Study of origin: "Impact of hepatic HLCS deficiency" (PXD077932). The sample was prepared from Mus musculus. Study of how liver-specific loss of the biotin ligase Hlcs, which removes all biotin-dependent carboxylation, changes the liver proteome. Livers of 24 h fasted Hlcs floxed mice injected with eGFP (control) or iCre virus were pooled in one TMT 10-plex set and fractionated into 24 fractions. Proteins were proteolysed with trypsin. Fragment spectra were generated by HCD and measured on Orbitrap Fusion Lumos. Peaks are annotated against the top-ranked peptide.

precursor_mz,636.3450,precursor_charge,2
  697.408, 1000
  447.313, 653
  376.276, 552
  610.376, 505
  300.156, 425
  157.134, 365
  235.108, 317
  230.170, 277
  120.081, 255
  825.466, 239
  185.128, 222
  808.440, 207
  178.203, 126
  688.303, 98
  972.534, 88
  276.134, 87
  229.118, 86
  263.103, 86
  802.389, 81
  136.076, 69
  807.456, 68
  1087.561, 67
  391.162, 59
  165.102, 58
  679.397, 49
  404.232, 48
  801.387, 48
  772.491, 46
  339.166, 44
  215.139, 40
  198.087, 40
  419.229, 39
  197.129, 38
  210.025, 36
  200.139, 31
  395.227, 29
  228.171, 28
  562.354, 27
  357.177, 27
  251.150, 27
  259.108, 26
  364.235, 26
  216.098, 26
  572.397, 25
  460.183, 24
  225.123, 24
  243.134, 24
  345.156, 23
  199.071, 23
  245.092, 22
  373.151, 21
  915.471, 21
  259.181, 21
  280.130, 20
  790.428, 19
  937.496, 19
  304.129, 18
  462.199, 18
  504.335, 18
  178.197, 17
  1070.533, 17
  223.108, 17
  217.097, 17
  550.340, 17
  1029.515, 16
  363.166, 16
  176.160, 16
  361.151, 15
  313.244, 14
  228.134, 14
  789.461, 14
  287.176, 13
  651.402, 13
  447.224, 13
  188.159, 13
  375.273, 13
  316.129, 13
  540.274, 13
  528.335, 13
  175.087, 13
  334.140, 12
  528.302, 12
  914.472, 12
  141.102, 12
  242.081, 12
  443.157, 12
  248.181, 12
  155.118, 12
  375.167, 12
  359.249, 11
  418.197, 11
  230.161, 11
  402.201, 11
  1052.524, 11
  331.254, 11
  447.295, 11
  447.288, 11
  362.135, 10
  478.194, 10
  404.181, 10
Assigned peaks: 376.28 (y1+ +K[TMT6plex]) | 447.31 (y2+ +A) | 610.38 (y3+ +Y) | 697.41 (y4+ +S) | 825.47 (y5+ +Q) | 972.53 (y6+ +F) | 1087.56 (y7+ +D) | 185.13 (b2+ +AL) | 300.16 (b3+ +D) | 447.22 (b4+ +F) | 359.25 (y1-NH3+) | 679.40 (y4-H2O+) | 807.46 (y5-H2O+) | 808.44 (y5-NH3+) | 404.23 (y5-H2O++) | 1070.53 (y7-NH3+) | 157.13 (a2+) | 419.23 (a4+) | 198.09 (int. QS-H2O) | 216.10 (int. QS) | 229.12 (int. LD) | 235.11 (int. YA) | 263.10 (int. DF) | 276.13 (int. FQ) | 345.16 (int. FQS-H2O) | 363.17 (int. FQS) | 391.16 (int. DFQ) | 478.19 (int. DFQS) | 120.08 (immonium F) | 136.08 (immonium Y) | 230.17 (whole tag)
Sequence: ALDFQSYAK[TMT6plex]
Reliability: 99%
Mods: a TMT 6/10/11-plex tag on K9 | Calculated mass: 1270.6760 Da | Share of listed intensity explained: 79% | Backbone bonds with an ion: 7 of 8 | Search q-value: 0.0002 | Protein match: 7-alpha-hydroxycholest-4-en-3-one 12-alpha-hydroxylase (Cyp8b1, O88962) | Taxon: Mus musculus